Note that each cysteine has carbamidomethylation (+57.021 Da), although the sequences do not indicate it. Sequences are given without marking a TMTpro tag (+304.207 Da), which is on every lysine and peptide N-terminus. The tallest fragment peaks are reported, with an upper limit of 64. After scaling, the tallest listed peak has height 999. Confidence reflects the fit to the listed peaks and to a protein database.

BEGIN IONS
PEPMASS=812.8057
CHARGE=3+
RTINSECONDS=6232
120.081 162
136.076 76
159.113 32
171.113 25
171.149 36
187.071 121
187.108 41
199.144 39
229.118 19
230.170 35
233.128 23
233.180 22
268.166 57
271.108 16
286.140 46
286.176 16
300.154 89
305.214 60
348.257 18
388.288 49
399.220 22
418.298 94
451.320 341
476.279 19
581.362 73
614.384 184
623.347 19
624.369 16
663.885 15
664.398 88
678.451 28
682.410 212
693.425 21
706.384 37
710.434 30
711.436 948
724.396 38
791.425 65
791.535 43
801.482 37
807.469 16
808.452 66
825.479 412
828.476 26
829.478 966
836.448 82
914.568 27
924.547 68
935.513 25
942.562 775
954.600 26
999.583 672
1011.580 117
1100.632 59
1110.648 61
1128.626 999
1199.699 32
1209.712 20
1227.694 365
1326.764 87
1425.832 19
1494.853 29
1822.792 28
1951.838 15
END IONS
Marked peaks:
1128.63 → b7
829.48 → b4
711.44 → y3
942.56 → b5
999.58 → b6
825.48 → y4
1227.69 → b8
451.32 → y1
682.41 → b3
614.38 → y2
120.08 → F immonium
187.07 → GE internal
1011.58 → y6
418.30 → b1
300.15 → IGE internal
664.40 → b3-H2O
1326.76 → b9
136.08 → Y immonium
581.36 → b2
924.55 → y5
808.45 → y4-NH3
1110.65 → y7
305.21 → intact tag
1100.63 → a7
268.17 → VVS-H2O internal
286.14 → GEV internal
187.11 → VS internal
199.14 → VV internal
801.48 → a4
171.15 → VV-CO internal
1199.70 → a8
159.11 → VS-CO internal
1494.85 → y11
914.57 → a5
171.11 → IG internal
693.43 → y3-H2O
1209.71 → y8
1425.83 → b10
229.12 → EV internal
807.47 → y4-H2O
286.18 → VVS internal
Leading candidate: IYTFIGEVVVSVNPYK
Probability correct: 0.99
Alternatives: none
PTMs: only the fixed ones
Elemental formula: C104[13C]14H184N20[15N]4O30
Calculated mass: 2435.3961 Da
Bonds covered: 15 of 15
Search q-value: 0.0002

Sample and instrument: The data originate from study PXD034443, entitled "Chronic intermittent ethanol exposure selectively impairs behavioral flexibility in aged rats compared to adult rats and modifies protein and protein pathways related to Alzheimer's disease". Sampled organism(s): Rattus norvegicus. Sample details: material: hippocampus; time: aged (70 weeks old at start); tmt mix: ethanol gavage and water gavage rats; fraction: 23. Proteolysis was carried out with trypsin. These spectra were measured on Q Exactive HF.